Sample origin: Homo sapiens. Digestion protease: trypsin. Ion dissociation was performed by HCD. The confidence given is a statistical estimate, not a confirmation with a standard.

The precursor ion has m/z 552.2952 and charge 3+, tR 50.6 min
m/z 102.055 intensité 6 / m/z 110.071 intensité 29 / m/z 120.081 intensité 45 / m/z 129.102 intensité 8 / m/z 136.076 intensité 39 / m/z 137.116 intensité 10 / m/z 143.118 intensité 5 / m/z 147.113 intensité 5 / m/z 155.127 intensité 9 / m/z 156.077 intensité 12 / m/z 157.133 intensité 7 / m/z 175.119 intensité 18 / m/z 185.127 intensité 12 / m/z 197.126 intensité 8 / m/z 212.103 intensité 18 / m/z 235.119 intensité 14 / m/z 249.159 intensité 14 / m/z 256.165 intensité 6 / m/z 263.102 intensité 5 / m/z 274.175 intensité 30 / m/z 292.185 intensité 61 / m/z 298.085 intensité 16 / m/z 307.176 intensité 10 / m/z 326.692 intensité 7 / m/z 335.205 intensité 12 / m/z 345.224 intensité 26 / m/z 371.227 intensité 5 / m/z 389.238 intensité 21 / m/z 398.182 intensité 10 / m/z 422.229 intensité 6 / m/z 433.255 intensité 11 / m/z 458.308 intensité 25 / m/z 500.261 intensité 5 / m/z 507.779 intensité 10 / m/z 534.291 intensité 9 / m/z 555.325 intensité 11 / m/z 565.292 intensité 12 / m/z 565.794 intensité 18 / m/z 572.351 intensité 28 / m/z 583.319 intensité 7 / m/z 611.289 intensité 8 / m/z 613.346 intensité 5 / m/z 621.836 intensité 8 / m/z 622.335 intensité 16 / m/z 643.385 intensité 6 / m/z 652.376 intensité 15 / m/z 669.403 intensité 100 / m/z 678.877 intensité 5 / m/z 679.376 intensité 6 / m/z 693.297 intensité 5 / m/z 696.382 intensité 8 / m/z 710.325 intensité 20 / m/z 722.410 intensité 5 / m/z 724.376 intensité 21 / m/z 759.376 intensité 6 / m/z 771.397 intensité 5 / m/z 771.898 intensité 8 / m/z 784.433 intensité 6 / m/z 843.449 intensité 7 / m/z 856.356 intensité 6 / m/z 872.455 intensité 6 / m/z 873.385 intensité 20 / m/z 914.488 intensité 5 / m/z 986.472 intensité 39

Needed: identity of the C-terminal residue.
Residue: arginine (R).

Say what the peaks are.
y1 +R 175.119, y3 +GI 345.224, y4 +L 458.308, y5 +N 572.351, y6 +P 669.403, y6 2+ 335.205, y7 +D 784.433, y12 2+ 771.397, b3 +LYR 433.255, b5 +YQ 724.376, b7 +FD 986.472, y5-NH3 555.325, y6-NH3 652.376, y6-NH3 2+ 326.692, a2 249.159, a5 696.382, internal-PN 212.103, internal-FD 263.102, internal-YRYQ 611.289, imm. F 120.081, imm. Y 136.076, y12 2+ isotope 771.898

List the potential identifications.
{"LYRYQFDPNLGIR": "confident, 99%"}

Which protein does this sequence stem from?
Proteasome adapter and scaffold protein ECM29 (ECPAS, Q5VYK3), residues 1127 to 1139.

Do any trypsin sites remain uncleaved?
Missed sites: 1, after R3.

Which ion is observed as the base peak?
The ion y6 accounts for m/z 669.403: the last 6 residues (PNLGIR), charge 1+.